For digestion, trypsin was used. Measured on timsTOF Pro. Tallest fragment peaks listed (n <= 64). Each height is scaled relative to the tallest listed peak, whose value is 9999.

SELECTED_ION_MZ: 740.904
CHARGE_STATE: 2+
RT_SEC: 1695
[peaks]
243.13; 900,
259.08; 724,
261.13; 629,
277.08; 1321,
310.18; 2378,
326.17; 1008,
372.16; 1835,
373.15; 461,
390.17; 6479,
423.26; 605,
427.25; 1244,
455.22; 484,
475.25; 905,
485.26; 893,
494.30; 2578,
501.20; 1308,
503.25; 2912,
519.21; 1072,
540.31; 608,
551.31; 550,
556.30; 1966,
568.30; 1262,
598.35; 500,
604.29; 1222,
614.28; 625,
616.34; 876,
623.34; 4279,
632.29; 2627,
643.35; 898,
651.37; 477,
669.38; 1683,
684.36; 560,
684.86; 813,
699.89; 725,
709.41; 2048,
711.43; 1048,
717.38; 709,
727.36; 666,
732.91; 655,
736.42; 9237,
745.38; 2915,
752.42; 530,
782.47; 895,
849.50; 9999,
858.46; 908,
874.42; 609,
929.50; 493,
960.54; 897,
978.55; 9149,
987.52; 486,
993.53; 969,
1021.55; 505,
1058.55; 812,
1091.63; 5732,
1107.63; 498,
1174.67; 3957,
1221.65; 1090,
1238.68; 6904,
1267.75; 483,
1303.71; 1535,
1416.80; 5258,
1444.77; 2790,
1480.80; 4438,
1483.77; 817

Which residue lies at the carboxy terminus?
That is lysine (K).

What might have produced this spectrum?
1. LEM(ox)LEIIEAIYK: very high, 99%

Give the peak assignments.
{"y2+": 310.18, "y3+": 423.26, "y4+": 494.30, "y5+": 623.34, "y6+": 736.42, "y7+": 849.50, "y8+": 978.55, "y9+": 1091.63, "y10+": 1238.68, "y11++": 684.36, "b2+": 243.13, "b3+": 390.17, "b4+": 503.25, "b5+": 632.29, "b6+": 745.38, "b7+": 858.46, "b8+": 987.52, "b9+": 1058.55, "y8-H2O+": 960.54, "y10-CH4SO+": 1174.67, "y10-NH3+": 1221.65, "y11-CH4SO+": 1303.71, "b3-CH4SO+": 326.17, "b3-H2O+": 372.16, "b5-CH4SO+": 568.30, "b5-H2O+": 614.28, "b6-H2O+": 727.36, "b10-CH4SO+": 1107.63, "a4+": 475.25, "a6+": 717.38, "prec+": 1480.80, "internal-M(ox)L": 261.13, "internal-EM(ox)": 277.08, "internal-IIEA": 427.25, "internal-EIIE": 485.26, "internal-EM(ox)LE": 519.21}